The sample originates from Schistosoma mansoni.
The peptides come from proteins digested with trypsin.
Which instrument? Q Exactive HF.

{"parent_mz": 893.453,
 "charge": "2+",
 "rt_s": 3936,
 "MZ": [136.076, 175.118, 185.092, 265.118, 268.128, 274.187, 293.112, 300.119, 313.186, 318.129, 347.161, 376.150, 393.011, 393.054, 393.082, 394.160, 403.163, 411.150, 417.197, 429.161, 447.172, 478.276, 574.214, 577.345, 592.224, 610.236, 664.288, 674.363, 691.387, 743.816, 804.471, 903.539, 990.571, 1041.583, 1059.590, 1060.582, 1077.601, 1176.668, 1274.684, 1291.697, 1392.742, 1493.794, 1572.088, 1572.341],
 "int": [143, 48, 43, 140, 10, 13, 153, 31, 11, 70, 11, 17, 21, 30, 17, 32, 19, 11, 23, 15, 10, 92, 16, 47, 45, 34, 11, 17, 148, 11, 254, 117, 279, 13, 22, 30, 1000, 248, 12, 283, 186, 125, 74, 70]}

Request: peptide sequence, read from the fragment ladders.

The precursor has m/z 893.453 and charge 2+, which gives a neutral mass of 1784.891 Da.

Here is the y series, read from the C-terminus and starting from water plus a proton (19.018):
y1 175.118: +156.100 = R
y2 274.187: +99.069 = V
y4 478.276: +204.089 = a gap that fits F + G (order open)
y5 577.345: +99.069 = V
y6 691.387: +114.042 = N
y7 804.471: +113.084 = L/I
y8 903.539: +99.068 = V
y9 990.571: +87.032 = S
y10 1077.601: +87.030 = S
y11 1176.668: +99.067 = V
y12 1291.697: +115.029 = D
y13 1392.742: +101.045 = T
y14 1493.794: +101.052 = T
The whole peptide (MH+) lies 292.10 above the last y ion, matching a gap that fits E + Y (order open)

b-ion series, N-terminus onward, starting at 1.007 (a proton):
b2 293.112: +292.105 = a gap that fits E + Y (order open)
b3 394.160: +101.048 = T
b5 610.236: +216.076 = a gap that fits D + T, or E + S (order open)

Reading, N- to C-terminus: (292.105 Da)TTDVSSVLNV(204.089 Da)VR (unresolved stretches are given as masses). Leu and Ile weigh the same, so both are written L.

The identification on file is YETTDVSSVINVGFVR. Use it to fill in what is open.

The gap of 292.105 is YE, calculated 292.106.
The gap of 204.089 is GF, calculated 204.090.
Its calculated mass is 1784.894 Da, and the precursor gives 1784.891.

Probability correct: 99%
Explained peaks: y1 +R = 175.12 | y2 +V = 274.19 | y4 +GF = 478.28 | y5 +V = 577.35 | y6 +N = 691.39 | y7 +I = 804.47 | y8 +V = 903.54 | y9 +S = 990.57 | y10 +S = 1077.60 | y11 +V = 1176.67 | y12 +D = 1291.70 | y13 +T = 1392.74 | y14 +T = 1493.79 | b2 +YE = 293.11 | b3 +T = 394.16 | b5 +TD = 610.24 | y6-NH3 = 674.36 | y10-H2O = 1059.59 | y10-NH3 = 1060.58 | b3-H2O = 376.15 | b5-H2O = 592.22 | a2 = 265.12 | internal-TTD-H2O = 300.12 | internal-TTD = 318.13 | internal-TTDV = 417.20 | internal-ETTD = 447.17 | imm. Y = 136.08